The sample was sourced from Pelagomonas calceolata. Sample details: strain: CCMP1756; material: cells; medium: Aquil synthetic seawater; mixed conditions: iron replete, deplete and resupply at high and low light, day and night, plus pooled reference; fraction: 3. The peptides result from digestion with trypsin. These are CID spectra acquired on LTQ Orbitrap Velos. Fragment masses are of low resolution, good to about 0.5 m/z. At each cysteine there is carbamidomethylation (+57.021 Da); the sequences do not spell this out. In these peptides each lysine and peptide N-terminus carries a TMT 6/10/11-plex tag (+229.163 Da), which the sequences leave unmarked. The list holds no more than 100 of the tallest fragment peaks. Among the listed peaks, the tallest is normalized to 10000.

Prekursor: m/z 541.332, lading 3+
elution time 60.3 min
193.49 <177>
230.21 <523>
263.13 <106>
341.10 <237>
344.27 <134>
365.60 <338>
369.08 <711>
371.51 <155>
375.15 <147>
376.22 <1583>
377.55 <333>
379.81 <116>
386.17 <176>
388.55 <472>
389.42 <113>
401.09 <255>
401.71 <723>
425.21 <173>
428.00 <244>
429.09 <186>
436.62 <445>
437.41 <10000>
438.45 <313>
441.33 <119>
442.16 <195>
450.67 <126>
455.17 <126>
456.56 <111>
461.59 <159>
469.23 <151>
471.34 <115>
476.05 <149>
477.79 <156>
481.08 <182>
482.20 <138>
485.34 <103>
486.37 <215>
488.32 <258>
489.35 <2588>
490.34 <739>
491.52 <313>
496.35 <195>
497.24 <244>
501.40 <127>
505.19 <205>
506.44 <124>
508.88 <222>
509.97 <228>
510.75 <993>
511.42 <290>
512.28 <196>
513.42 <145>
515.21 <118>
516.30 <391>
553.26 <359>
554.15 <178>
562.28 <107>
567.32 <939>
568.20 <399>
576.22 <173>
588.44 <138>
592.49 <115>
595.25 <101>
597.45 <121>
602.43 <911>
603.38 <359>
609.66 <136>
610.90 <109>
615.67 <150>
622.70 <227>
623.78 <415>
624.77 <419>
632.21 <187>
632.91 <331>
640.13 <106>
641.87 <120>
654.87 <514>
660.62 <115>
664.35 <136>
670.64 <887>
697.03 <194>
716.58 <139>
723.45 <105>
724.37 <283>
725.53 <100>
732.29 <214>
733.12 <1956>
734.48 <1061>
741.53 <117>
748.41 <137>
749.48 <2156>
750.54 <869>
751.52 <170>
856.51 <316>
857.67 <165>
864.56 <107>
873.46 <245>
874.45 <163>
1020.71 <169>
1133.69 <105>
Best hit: RFPGADFLLK (very strong, 99%)
Modifications: only the fixed ones
Elemental formula: C72[13C]8H126N16[15N]2O17
Calculated mass: 1620.9757 Da
Bond coverage: 4 of 9
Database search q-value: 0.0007
Order taken from the database: R1-D6
Peak labels: {"376.22": "y1+", "489.35": "y2+", "602.43": "y3+", "749.48": "y4+", "873.46": "b6+", "437.41": "b6++", "510.75": "b7++", "567.32": "b8++", "623.78": "b9++", "516.30": "b2-NH3+", "490.34": "y2+ isotope", "603.38": "y3+ isotope", "750.54": "y4+ isotope", "874.45": "b6+ isotope"}